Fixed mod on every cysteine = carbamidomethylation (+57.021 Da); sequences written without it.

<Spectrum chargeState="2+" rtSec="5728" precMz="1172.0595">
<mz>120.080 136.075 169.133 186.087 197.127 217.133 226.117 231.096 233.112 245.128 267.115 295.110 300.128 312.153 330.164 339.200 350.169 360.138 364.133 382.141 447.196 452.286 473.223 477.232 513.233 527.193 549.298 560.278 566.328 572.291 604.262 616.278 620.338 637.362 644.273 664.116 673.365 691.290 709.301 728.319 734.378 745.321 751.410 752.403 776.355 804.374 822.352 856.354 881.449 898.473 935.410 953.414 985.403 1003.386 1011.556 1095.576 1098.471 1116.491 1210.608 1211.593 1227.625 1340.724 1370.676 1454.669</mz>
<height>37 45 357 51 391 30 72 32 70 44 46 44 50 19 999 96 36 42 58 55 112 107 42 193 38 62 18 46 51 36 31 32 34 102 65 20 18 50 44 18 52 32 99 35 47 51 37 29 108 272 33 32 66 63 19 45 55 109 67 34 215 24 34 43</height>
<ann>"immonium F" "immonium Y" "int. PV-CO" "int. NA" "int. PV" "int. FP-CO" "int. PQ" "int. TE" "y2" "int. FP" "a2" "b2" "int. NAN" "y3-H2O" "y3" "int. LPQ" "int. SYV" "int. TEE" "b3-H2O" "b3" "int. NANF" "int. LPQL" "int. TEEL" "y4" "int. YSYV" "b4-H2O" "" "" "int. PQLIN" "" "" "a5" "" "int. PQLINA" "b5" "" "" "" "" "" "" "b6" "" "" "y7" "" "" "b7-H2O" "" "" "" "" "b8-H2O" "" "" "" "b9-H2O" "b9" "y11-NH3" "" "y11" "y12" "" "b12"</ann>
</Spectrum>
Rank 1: MYSYVTEELPQLINANFPVD
ID confidence: near certain, 99%
PTMs: none
Elemental formula: C107H159N23O34S
Precursor error: -4.1 ppm
Explained intensity: 77%
Cleavages seen: 11 of 19
Protein's organism: Homo sapiens
Precursor neutral mass: 2342.104 Da
Order taken from the database: M1-Y2, Y4-V5, P10-L12, N14-N16, V19-D20

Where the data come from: Origin (species): Homo sapiens. These are HCD spectra.